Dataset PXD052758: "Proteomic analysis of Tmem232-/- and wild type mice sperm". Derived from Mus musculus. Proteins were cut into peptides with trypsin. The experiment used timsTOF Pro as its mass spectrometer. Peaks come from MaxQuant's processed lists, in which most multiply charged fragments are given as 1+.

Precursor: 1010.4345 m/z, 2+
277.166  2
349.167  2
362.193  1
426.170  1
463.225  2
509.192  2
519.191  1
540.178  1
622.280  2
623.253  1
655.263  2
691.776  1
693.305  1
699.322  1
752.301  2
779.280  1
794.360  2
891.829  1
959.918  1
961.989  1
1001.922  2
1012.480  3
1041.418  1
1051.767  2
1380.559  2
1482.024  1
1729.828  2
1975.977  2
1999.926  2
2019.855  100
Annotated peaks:
277.17	b2
349.17	y3
463.23	b4
509.19	y4
622.28	y5
623.25	b5
655.26	b12-H2O^2+
693.31	y6
752.30	b6
794.36	y7
1001.92	parent-NH3^2+
1041.42	b9
1380.56	b13-H2O
Sequences that fit:
1. [Delta:H(2)C(2)]-HLDAC[Carbamidomethyl]ETMGNATAIC[Carbamidomethyl]SDK (0.35)
Precursor neutral mass: 2018.854 Da